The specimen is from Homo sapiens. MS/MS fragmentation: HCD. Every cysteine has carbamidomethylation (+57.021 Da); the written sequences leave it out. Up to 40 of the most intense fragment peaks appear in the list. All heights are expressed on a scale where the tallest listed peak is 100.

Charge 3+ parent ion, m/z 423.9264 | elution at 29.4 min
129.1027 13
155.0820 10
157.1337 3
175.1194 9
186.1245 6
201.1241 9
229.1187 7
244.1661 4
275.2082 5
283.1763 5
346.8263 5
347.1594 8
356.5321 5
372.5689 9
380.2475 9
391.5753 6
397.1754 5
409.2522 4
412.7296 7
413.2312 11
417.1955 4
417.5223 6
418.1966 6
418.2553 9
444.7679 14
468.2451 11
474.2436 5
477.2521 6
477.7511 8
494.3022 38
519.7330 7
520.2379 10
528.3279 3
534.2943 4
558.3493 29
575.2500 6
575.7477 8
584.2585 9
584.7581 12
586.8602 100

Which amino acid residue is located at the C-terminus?
Residue: arginine (R).

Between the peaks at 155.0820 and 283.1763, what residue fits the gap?
Gap 128.0943: lysine (K), residue mass 128.0950.

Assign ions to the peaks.
175.1194 = y(1) | 380.2475 = y(6)^2+ | 444.7679 = y(7)^2+ | 494.3022 = y(8)^2+ | 558.3493 = y(9)^2+ | 372.5689 = y(9)^3+ | 586.8602 = y(10)^2+ | 391.5753 = y(10)^3+ | 155.0820 = b(2) | 283.1763 = b(3) | 528.3279 = y(4)-NH3 | 418.2553 = p-NH3^3+ | 186.1245 = GK internal | 201.1241 = VE-CO internal | 229.1187 = VE internal

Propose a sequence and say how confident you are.
PGKVETLTIRR 0.99